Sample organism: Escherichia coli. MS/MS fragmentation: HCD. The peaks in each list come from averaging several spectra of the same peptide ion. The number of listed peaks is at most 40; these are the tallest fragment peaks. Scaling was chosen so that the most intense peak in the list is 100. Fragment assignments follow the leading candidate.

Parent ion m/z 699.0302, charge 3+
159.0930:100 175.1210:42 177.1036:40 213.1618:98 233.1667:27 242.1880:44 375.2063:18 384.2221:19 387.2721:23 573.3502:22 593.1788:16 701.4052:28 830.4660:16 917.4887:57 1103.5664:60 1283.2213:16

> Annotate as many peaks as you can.
175.1210 y1 +R; 387.2721 y3 +LV; 573.3502 y4 +W; 701.4052 y5 +Q; 830.4660 y6 +E; 917.4887 y7 +S; 1103.5664 y8 +W; 375.2063 b3 +FIN; 233.1667 a2; 213.1618 LV internal; 159.0930 imm. W

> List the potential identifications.
1) FINLNNYLWSEQWLVR - near certain, 99%